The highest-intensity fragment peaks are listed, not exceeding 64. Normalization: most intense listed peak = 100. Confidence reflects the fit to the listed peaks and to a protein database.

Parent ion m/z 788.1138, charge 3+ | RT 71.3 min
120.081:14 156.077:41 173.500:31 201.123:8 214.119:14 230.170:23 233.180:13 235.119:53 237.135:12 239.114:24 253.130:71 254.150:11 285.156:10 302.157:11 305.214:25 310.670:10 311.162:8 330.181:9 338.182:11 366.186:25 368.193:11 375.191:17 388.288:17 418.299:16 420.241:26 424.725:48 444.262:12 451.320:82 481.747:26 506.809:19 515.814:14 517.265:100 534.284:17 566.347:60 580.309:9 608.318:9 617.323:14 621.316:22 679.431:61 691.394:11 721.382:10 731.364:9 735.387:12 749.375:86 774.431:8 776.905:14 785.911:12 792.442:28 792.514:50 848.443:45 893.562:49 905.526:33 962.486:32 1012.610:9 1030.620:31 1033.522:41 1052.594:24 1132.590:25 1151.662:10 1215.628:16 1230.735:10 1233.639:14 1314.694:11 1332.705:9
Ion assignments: 451.320 is y1 +K[+304.2071], 566.347 is y2 +D, 679.431 is y3 +L, 792.514 is y4 +L, 893.562 is y5 +T, 1030.620 is y6 +H, 515.814 is y6^2, 1230.735 is y8 +TV, 420.241 is b1 +[+304.2071]-D, 534.284 is b2 +N, 621.316 is b3 +S, 749.375 is b4 +Q, 848.443 is b5 +V, 962.486 is b6 +N, 1033.522 is b7 +A, 1132.590 is b8 +V, 1233.639 is b9 +T, 1332.705 is b10 +V, 735.387 is b11^2 +H, 785.911 is b12^2 +T, 1012.610 is y6-H2O, 506.809 is y6-H2O^2, 731.364 is b4-H2O, 1215.628 is b9-H2O, 1314.694 is b10-H2O, 776.905 is b12-H2O^2, 721.382 is a4, 201.123 is int. VT, 214.119 is int. VN, 237.135 is int. VH, 239.114 is int. HT, 285.156 is int. VNA, 338.182 is int. TVH, 305.214 is intact tag
First choice: [+304.2071]-DNSQVNAVTVHTLLDK[+304.2071]
Estimated confidence: near certain
PTMs: a TMTpro tag on the N-terminus and a TMTpro tag on K16
Precursor error: +2.0 ppm
Cleavages seen: 15 of 15
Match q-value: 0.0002
From protein: Caveolae-associated protein 2 (Cavin2, Q66H98)
Measured neutral mass: 2361.320 Da
Order not fixed by the main ion series: none

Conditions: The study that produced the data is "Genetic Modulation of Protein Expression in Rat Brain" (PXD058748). The sample analysed here came from Rattus norvegicus. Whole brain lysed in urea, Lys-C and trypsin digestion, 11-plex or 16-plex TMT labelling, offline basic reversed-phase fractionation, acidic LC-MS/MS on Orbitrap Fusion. Recorded for this sample: material: whole brain. The protein sample was treated with trypsin for digestion. Peptides were fragmented with HCD and the spectra were recorded on Orbitrap Fusion.